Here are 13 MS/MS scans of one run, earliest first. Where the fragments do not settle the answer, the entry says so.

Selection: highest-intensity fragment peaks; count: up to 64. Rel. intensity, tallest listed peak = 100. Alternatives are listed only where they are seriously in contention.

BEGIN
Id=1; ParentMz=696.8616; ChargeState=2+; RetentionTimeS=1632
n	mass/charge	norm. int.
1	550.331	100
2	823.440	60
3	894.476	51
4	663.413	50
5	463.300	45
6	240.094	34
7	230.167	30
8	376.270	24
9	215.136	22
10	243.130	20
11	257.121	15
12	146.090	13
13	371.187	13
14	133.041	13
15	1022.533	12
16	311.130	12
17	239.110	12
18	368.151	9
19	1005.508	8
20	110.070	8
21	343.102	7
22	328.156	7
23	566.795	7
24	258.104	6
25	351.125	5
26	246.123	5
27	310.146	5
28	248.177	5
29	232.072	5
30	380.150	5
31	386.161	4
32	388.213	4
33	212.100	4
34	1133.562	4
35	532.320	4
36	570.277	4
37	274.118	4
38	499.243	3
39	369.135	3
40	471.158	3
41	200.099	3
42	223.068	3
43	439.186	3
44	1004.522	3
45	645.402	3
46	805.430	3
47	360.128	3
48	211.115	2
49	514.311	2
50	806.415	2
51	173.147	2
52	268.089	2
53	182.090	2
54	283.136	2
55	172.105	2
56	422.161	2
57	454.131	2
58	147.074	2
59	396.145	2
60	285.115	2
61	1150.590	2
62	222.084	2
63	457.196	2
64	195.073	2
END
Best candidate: LEQQAC[Carbamidomethyl]LSSK[TMT6plex]
ID confidence: 0.99
Error: -14.0 ppm; Matched intensity: 83%; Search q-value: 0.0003
Explained peaks:
133.04	imm. C(cam)
172.11	internal QA-CO
200.10	internal QA
215.14	a2
230.17	whole tag
232.07	internal AC[Carbamidomethyl]
240.09	internal EQ-H2O
243.13	b2
246.12	internal C[Carbamidomethyl]L-CO
257.12	internal QQ
258.10	internal EQ
274.12	internal C[Carbamidomethyl]L
328.16	internal QQA
360.13	internal QAC[Carbamidomethyl]
368.15	internal EQQ-H2O
371.19	b3
376.27	y1
386.16	internal EQQ
457.20	internal EQQA
463.30	y2
499.24	b4
532.32	y3-H2O
550.33	y3
566.80	y8-H2O²⁺
570.28	b5
645.40	y4-H2O
663.41	y4
805.43	y5-H2O
806.42	y5-NH3
823.44	y5
894.48	y6
1004.52	y7-H2O
1005.51	y7-NH3
1022.53	y7
1133.56	y8-NH3
1150.59	y8

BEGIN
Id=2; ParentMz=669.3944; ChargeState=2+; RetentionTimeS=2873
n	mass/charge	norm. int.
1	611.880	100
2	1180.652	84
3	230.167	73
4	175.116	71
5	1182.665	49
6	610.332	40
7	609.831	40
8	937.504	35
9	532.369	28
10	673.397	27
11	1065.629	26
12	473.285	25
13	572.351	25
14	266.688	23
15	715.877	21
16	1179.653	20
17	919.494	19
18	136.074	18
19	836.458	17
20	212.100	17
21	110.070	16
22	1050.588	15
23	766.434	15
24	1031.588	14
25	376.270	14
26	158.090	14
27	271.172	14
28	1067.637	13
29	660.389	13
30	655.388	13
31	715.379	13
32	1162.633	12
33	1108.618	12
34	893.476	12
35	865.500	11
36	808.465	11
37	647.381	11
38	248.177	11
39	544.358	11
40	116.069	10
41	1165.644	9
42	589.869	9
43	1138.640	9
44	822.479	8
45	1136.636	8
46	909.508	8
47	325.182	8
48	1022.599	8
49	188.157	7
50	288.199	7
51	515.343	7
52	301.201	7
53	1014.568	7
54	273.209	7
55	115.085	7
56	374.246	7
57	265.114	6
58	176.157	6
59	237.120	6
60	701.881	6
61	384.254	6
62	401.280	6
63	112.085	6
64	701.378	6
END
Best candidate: DK[TMT6plex]VTYTLLR
ID confidence: 0.99
Error: -13.1 ppm; Matched intensity: 50%; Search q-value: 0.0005
Explained peaks:
112.09	imm. R-NH3
136.07	imm. Y
158.09	y1-NH3
175.12	y1
230.17	whole tag
237.12	internal TY-CO
265.11	internal TY
271.17	y2-NH3
288.20	y2
384.25	y3-NH3
401.28	y3
473.29	b2
544.36	a3
572.35	b3
611.88	y8²⁺
647.38	y5-H2O
655.39	b4-H2O
660.39	parent-H2O²⁺
673.40	b4
766.43	y6
808.47	a5
836.46	b5
865.50	y7
909.51	a6
919.49	b6-H2O
937.50	b6
1022.60	a7
1050.59	b7

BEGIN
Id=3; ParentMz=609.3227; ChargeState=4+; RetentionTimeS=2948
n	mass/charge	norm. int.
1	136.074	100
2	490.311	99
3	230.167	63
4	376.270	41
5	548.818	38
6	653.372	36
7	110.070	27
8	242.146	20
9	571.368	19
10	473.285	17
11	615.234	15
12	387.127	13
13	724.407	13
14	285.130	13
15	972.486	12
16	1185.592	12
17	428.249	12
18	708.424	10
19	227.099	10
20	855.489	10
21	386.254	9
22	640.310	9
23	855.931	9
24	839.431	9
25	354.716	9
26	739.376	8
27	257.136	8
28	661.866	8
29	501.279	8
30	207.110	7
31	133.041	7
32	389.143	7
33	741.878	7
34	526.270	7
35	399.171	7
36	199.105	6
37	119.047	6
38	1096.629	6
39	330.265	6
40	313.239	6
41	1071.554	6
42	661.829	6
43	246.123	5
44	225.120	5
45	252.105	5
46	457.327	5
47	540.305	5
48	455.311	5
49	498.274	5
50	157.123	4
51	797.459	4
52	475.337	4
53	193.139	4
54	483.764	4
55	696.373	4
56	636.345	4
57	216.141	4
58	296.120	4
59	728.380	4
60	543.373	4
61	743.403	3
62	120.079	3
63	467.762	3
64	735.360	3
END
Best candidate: LQFHNVK[TMT6plex]PEC[Carbamidomethyl]LDAYNK[TMT6plex]
ID confidence: 0.99
Error: -10.8 ppm; Matched intensity: 80%; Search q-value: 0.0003
Explained peaks:
110.07	imm. H
120.08	imm. F
133.04	imm. C(cam)
136.07	imm. Y
199.11	internal PE-CO
225.12	b2-NH3
227.10	internal PE
230.17	whole tag
242.15	b2
252.11	internal HN
257.14	internal FH-CO
285.13	internal FH
376.27	y1
387.13	internal PEC[Carbamidomethyl]
389.14	internal C[Carbamidomethyl]LD
399.17	internal FHN
455.31	internal K[TMT6plex]P
457.33	internal VK[TMT6plex]
473.29	y2-NH3
490.31	y2
498.27	a4
526.27	b4
540.31	b7-NH3²⁺
548.82	b7²⁺
571.37	internal NVK[TMT6plex]
615.23	internal PEC[Carbamidomethyl]LD
636.35	y3-NH3
640.31	b5
653.37	y3
661.87	b9²⁺
708.42	internal HNVK[TMT6plex]
724.41	y4
739.38	b6
741.88	b10²⁺
839.43	y5
855.93	b12²⁺
1096.63	b7

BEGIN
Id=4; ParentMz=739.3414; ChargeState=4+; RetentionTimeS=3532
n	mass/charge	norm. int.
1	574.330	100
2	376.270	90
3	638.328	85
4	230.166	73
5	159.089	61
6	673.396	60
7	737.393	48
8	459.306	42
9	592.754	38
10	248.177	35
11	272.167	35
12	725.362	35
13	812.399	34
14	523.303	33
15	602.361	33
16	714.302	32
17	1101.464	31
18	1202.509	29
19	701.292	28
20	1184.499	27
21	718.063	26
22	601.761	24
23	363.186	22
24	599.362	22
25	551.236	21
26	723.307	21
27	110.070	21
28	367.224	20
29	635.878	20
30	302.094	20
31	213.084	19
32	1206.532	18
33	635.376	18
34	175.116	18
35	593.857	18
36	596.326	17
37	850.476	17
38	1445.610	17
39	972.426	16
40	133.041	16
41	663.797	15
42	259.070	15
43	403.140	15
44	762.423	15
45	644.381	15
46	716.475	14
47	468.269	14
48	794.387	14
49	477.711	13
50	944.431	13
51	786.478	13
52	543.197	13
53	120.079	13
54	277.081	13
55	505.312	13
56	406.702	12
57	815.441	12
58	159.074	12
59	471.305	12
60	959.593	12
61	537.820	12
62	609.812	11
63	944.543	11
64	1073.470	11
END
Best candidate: [TMT6plex]-HTQESC[Carbamidomethyl]ETWGVN[Deamidated]GETGTLVDM[Oxidation]K[TMT6plex]
ID confidence: 0.90
Error: -16.0 ppm; Matched intensity: 71%
Explained peaks:
110.07	imm. H
133.04	imm. C(cam)
159.07	internal TG
159.09	imm. W
230.17	whole tag
302.09	internal N[Deamidated]GE
363.19	b4²⁺
367.22	b1
376.27	y1
403.14	internal N[Deamidated]GET
406.70	b5²⁺
459.31	y2-CH4SO
468.27	b2
477.71	b6-H2O²⁺
523.30	y2
551.24	b7²⁺
574.33	y3-CH4SO
592.75	b8-H2O²⁺
596.33	b3
601.76	b8²⁺
638.33	y3
673.40	y4-CH4SO
714.30	b10-H2O²⁺
723.31	b10²⁺
725.36	b4
737.39	y4
786.48	y5-CH4SO
794.39	b5-H2O
812.40	b5
850.48	y5
944.43	a6
944.54	y7-CH4SO
972.43	b6
1073.47	a7
1101.46	b7
1184.50	b8-H2O
1202.51	b8
1445.61	b10

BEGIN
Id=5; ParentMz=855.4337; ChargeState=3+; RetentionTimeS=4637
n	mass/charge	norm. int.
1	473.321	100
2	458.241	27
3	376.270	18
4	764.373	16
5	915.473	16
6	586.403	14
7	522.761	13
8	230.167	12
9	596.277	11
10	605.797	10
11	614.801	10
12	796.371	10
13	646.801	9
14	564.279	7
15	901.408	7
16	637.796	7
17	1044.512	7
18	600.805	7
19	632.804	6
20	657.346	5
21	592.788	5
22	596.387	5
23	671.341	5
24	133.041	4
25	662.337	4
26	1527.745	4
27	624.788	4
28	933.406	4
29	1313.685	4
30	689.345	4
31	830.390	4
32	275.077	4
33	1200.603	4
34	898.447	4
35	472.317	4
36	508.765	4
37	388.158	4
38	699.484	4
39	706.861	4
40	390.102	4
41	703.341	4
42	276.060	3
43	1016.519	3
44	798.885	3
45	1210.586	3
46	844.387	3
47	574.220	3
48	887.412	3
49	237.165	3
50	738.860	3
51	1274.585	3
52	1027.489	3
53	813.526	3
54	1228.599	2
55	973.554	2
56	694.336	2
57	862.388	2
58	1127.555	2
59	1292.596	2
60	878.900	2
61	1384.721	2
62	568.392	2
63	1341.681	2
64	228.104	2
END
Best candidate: [TMT6plex]-RFLD[Dehydrated]GDEM[Oxidation]TLADC[Carbamidomethyl]NLLPK[TMT6plex]
ID confidence: 0.45
Not ruled out: [TMT6plex]-RFLDGD[Dehydrated]EM[Oxidation]TLADC[Carbamidomethyl]NLLPK[TMT6plex], 0.40
The doubt is over which residue is modified.
Explained peaks for the leading candidate:
133.04	imm. C(cam)
230.17	whole tag
237.17	y2²⁺
275.08	internal C[Carbamidomethyl]N
276.06	internal DC[Carbamidomethyl]
376.27	y1
388.16	internal C[Carbamidomethyl]NL
390.10	internal DC[Carbamidomethyl]N
458.24	b6²⁺
473.32	y2
522.76	b7²⁺
568.39	y3-H2O
586.40	y3
596.28	b8²⁺
637.80	b9-H2O²⁺
646.80	b9²⁺
694.34	b10-H2O²⁺
699.48	y4
703.34	b10²⁺
738.86	b11²⁺
796.37	b12²⁺
813.53	y5
898.45	b6-NH3
915.47	b6
933.41	b14²⁺
973.55	y6
1016.52	a7
1027.49	b7-NH3
1044.51	b7
1127.56	b8-CH4SO
1228.60	b9-CH4SO
1274.59	b9-H2O
1292.60	b9
1341.68	b10-CH4SO
1527.75	b12-CH4SO

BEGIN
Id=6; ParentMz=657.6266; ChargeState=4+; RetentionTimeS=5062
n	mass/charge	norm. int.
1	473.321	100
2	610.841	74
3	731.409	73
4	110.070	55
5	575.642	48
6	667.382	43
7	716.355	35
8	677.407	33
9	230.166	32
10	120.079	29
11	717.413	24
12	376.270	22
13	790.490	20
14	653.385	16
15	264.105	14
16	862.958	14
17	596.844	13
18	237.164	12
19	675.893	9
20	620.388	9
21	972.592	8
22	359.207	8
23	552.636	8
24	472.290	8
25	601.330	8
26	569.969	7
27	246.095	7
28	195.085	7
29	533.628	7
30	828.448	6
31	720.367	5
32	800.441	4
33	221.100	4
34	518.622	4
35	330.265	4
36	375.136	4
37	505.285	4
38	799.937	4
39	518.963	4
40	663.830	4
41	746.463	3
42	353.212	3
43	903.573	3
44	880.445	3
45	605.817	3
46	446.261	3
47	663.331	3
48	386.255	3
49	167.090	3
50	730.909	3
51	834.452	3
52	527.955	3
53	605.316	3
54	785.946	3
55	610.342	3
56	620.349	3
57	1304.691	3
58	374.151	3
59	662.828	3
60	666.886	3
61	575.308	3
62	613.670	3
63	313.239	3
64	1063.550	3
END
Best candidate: [TMT6plex]-ELEDFK[TMT6plex]LQHGS[Dehydrated]ILGFPK[TMT6plex]
ID confidence: 0.90
Error: -12.1 ppm; Matched intensity: 81%; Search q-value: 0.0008
Explained peaks:
110.07	imm. H
120.08	imm. F
167.09	internal HG-CO
195.09	internal HG
230.17	whole tag
237.16	y2²⁺
246.10	internal HGS[Dehydrated]-H2O
264.11	internal HGS[Dehydrated]
353.21	internal GS[Dehydrated]IL
359.21	b1
376.27	y1
472.29	b2
473.32	y2
533.63	b9³⁺
552.64	b10³⁺
575.64	b11³⁺
601.33	b3
610.84	b6²⁺
620.35	internal DFK[TMT6plex]
620.39	y3
667.38	b7²⁺
677.41	y4
716.36	b4
731.41	b8²⁺
746.46	internal FK[TMT6plex]LQ
790.49	y5
799.94	b9²⁺
800.44	b9²⁺+i
828.45	b10²⁺
862.96	b11²⁺
903.57	y6
972.59	y7

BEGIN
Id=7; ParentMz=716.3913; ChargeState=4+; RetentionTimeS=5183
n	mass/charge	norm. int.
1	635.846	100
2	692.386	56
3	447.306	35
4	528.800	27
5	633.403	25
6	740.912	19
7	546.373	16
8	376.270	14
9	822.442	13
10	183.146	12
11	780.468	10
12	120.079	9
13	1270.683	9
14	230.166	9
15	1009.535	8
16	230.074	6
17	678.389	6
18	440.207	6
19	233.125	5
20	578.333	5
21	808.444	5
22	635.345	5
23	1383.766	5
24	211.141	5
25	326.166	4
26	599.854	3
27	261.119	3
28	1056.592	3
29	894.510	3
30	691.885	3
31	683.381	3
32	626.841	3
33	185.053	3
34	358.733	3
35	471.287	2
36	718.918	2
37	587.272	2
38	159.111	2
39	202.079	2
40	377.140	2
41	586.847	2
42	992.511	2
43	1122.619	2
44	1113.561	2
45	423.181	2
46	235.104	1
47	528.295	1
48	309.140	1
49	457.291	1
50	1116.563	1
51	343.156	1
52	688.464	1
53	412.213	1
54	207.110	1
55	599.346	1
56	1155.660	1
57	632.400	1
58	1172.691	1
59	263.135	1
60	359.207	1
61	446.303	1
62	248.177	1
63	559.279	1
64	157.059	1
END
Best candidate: [TMT6plex]-EK[TMT6plex]PQDVDLPYPLN[Deamidated]NFSVAK[TMT6plex]
ID confidence: 0.90
Not ruled out: [TMT6plex]-EK[TMT6plex]PQDVDLPYPLNN[Deamidated]FSVAK[TMT6plex], 0.05
The doubt is over which residue is modified.
Error: -14.7 ppm; Matched intensity: 90%; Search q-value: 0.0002
Explained peaks for the leading candidate:
120.08	imm. F
183.15	internal LP-CO
202.08	internal N[Deamidated]N-CO
207.11	internal FS-CO
211.14	internal LP
230.07	internal N[Deamidated]N
230.17	whole tag
233.13	internal PY-CO
235.10	internal FS
261.12	internal PY
326.17	internal DLP
343.16	internal QDV
358.73	b2²⁺
359.21	b1
376.27	y1
377.14	internal N[Deamidated]NF
440.21	internal PQDV
447.31	y2
471.29	b4²⁺
528.80	b5²⁺
546.37	y3
578.33	b6²⁺
587.27	internal PLN[Deamidated]NF
626.84	b7-H2O²⁺
633.40	y4
635.85	b7²⁺
683.38	b8-H2O²⁺
688.46	a2
692.39	b8²⁺
740.91	b9²⁺
780.47	y5
822.44	b10²⁺
894.51	y6
992.51	y7-NH3
1009.54	y7
1056.59	b5
1122.62	y8
1155.66	b6
1270.68	b7
1383.77	b8

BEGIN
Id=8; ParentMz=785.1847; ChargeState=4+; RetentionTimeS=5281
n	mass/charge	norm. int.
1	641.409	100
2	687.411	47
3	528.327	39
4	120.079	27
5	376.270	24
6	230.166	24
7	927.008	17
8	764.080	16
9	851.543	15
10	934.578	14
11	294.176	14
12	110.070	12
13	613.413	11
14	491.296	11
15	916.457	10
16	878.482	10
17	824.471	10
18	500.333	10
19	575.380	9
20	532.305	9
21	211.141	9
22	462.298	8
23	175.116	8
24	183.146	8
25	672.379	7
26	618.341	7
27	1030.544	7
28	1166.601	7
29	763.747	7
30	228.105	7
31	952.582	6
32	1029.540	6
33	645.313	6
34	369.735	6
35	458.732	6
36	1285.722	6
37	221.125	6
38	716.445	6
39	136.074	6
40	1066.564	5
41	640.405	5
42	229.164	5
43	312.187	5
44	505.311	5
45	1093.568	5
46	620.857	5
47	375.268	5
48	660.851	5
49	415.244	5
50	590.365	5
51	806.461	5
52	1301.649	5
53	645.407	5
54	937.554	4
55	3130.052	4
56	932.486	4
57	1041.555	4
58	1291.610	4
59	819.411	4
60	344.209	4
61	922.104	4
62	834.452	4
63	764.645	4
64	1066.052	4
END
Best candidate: [TMT6plex]-QGLLPLTFADPS[Dehydrated]DYNK[TMT6plex]IHPVDK[TMT6plex]
ID confidence: 0.55
Not ruled out: [TMT6plex]-QGLLPLTFADPSD[Dehydrated]YNK[TMT6plex]IHPVDK[TMT6plex], 0.30
The doubt is over which residue is modified.
Explained peaks for the leading candidate:
110.07	imm. H
120.08	imm. F
136.07	imm. Y
183.15	internal LP-CO
211.14	internal LP
230.17	whole tag
294.18	internal PLT-H2O
312.19	internal PLT
344.21	y4²⁺
376.27	y1
415.24	b2
491.30	y2
500.33	a3
528.33	b3
590.37	y3
613.41	a4
618.34	y12³⁺
641.41	b4
645.31	internal PLTFAD
687.41	y4
806.46	y5-H2O
824.47	y5
851.54	b6
878.48	y11²⁺
916.46	internal PS[Dehydrated]DYNK[TMT6plex]
927.01	y12²⁺
934.58	b7-H2O
937.55	y6
952.58	b7
1093.57	y15²⁺
1285.72	b10

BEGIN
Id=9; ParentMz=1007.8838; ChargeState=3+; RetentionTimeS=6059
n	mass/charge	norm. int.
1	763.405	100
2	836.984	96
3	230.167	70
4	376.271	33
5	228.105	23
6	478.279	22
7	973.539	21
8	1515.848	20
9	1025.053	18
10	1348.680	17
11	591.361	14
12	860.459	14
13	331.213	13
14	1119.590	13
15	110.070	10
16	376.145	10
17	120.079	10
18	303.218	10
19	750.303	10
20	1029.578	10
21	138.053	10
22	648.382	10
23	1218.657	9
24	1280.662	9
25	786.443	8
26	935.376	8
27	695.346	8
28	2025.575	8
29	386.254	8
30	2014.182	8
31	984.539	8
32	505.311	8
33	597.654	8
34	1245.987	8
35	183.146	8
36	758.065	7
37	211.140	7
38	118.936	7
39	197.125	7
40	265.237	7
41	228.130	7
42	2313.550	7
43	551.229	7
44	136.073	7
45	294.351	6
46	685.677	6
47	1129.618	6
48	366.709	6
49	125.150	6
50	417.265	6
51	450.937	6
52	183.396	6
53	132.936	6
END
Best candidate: [TMT6plex]-TFLGDPIPYDPK[TMT6plex]VTAEELAEK[TMT6plex] at M+1
ID confidence: 0.99
Matched intensity: 64%; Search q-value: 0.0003
Explained peaks:
120.08	imm. F
136.07	imm. Y
183.15	internal PI-CO
211.14	internal PI
230.17	whole tag
303.22	a1
331.21	b1
376.15	internal PYD
376.27	y1
478.28	b2
505.31	y2
591.36	b3
648.38	b4
763.41	b5
836.98	y11²⁺
860.46	b6
973.54	b7
1119.59	y8
1129.62	y16²⁺
1218.66	y9
1348.68	b10

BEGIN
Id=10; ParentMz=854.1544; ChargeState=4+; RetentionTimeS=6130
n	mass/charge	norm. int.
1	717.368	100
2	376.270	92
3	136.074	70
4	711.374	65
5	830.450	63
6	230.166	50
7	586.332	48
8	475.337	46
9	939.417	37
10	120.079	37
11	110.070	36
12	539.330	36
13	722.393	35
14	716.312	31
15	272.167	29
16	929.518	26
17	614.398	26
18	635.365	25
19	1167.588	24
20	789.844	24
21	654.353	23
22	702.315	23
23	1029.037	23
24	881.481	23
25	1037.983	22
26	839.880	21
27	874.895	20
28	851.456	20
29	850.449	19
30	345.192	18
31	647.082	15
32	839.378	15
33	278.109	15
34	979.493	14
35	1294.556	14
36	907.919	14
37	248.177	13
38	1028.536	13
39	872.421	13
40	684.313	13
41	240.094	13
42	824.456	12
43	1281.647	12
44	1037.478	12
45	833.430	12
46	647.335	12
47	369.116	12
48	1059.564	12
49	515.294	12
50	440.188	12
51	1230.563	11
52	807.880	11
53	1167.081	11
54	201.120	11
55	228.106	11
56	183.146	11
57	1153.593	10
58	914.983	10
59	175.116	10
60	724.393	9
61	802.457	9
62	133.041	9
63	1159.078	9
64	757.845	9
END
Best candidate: [TMT6plex]-TM[Oxidation]VGFGPEDDHFVAELTYNYGIGDYK[TMT6plex] at M+1
ID confidence: 0.85
Matched intensity: 43%; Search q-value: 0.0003
Explained peaks:
110.07	imm. H
120.08	imm. F
136.07	imm. Y
230.17	whole tag
376.27	y1
539.33	y2
654.35	y3
711.37	y4
716.31	b11²⁺
789.84	b12²⁺
824.46	y5
839.38	b13²⁺
839.88	b13²⁺+i
874.90	b14²⁺
881.48	y6
939.42	b15²⁺
1037.48	b17-H2O²⁺
1037.98	b17-H2O²⁺+i
1230.56	y19-H2O²⁺
1294.56	b10

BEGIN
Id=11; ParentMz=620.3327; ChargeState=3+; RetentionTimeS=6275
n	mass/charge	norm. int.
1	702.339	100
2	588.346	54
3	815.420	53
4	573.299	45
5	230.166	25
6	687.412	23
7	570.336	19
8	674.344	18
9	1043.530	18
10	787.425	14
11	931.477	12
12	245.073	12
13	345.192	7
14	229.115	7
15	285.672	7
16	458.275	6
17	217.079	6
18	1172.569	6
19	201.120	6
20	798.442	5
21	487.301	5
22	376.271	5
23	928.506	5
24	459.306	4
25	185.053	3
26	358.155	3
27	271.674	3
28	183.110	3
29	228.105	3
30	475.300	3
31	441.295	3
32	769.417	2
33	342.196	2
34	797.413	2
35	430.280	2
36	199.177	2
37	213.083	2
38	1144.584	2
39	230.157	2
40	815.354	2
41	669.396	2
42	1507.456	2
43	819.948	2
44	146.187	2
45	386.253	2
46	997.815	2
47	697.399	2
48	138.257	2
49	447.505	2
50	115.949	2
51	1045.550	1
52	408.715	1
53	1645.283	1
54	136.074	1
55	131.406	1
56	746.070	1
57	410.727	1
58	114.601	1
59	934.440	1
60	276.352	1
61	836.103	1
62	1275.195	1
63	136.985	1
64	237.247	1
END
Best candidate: [TMT6plex]-DLDELLDEVET[Dehydrated]K[TMT6plex]
ID confidence: 0.90
Error: -11.5 ppm; Matched intensity: 89%; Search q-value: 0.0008
Explained peaks:
201.12	internal LD-CO
213.08	internal ET[Dehydrated]
217.08	internal DE-CO
229.12	internal LD
230.16	y2²⁺
230.17	whole tag
245.07	internal DE
285.67	y3-H2O²⁺
342.20	internal LLD
345.19	b1
358.16	internal LDE
376.27	y1
430.28	a2
441.30	y2-H2O
458.28	b2
459.31	y2
570.34	y3-H2O
573.30	b3
588.35	y3
669.40	y4-H2O
674.34	a4
687.41	y4
702.34	b4
787.43	a5
797.41	b5-H2O
798.44	y5-H2O
815.42	b5
928.51	b6
931.48	y6
1043.53	b7
1172.57	b8

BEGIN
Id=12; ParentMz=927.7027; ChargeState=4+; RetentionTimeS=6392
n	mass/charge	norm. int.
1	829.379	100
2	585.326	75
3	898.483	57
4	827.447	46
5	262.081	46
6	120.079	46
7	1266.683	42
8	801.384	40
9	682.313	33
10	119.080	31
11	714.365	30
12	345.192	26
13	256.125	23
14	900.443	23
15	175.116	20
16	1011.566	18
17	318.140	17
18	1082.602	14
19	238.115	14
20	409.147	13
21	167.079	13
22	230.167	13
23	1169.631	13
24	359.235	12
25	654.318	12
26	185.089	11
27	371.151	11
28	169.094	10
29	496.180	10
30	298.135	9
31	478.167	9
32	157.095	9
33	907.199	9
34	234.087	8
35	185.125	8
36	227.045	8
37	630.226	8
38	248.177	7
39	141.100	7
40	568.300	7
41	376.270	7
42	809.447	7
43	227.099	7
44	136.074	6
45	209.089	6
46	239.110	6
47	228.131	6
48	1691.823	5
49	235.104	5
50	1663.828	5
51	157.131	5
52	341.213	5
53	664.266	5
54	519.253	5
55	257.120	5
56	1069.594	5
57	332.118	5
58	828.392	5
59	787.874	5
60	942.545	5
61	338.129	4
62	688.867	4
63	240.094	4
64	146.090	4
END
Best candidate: TC[Carbamidomethyl]FSPASDGSDFTFLRPLSVQQPSALALEPEALR
ID confidence: 0.90
Error: -13.0 ppm; Matched intensity: 61%; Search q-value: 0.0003
Explained peaks:
120.08	imm. F
141.10	internal PA-CO
157.10	internal SP-CO
157.13	internal AL-CO
167.08	internal SP-H2O
169.09	internal PA
175.12	y1
185.09	internal SP
185.13	internal AL
209.09	internal EP-H2O
227.10	internal EP
228.13	internal VQ
234.09	a2
235.10	internal FS
238.12	internal SPA-H2O
256.13	internal SPA
257.12	internal QQ
262.08	b2
298.14	internal PEA
359.24	y3
371.15	internal PASD
409.15	b3
478.17	b4-H2O
496.18	b4
568.30	y5-NH3
585.33	y5
664.27	b6
688.87	y13-H2O²⁺
714.37	y6
827.45	y7
898.48	y8
1011.57	y9
1082.60	y10
1169.63	y11
1266.68	y12

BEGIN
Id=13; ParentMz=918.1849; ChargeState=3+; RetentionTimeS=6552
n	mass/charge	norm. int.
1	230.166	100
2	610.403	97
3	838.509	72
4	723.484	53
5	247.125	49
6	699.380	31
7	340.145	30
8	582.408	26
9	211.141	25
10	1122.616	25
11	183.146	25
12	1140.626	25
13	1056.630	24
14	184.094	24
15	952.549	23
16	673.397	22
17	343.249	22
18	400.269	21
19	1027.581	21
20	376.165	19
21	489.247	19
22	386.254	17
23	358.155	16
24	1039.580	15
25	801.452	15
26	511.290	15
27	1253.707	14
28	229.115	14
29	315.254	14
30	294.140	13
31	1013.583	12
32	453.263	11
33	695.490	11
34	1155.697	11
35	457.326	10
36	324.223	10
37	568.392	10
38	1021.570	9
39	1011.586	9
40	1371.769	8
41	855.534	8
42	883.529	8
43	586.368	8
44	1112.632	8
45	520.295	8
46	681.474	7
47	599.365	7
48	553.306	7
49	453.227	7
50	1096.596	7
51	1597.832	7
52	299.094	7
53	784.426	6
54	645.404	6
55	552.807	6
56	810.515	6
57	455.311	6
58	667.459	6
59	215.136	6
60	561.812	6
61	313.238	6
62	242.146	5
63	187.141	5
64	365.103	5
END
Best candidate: [TMT6plex]-IGPILDNSTLQSEVK[Succinyl]PILEK[TMT6plex]
ID confidence: 0.90
Error: -12.6 ppm; Matched intensity: 54%; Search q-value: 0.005
Explained peaks:
230.17	whole tag
315.25	a1
324.22	internal PIL
343.25	b1
400.27	b2
453.26	internal PILE
582.41	a4
610.40	b4
695.49	a5
723.48	b5
810.52	y5-H2O
838.51	b6
952.55	b7
1011.59	a8
1021.57	b8-H2O
1039.58	b8
1056.63	y6
1112.63	a9
1122.62	b9-H2O
1140.63	b9
1155.70	y7
1253.71	b10
1371.77	y9
1597.83	b13

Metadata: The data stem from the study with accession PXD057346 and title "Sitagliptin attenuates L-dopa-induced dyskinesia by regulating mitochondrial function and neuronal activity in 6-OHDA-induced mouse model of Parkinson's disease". Source species: Mus musculus. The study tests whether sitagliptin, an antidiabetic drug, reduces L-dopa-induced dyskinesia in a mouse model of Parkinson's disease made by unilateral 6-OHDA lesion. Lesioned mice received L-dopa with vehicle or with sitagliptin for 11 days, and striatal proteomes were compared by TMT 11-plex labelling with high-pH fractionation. The sample: run type: fraction series; material: striatum; mixed conditions: vehicle + L-dopa and sitagliptin + L-dopa; fraction: fraction 01. Digest: trypsin. Fragmentation by HCD; spectra measured on Orbitrap Exploris 240.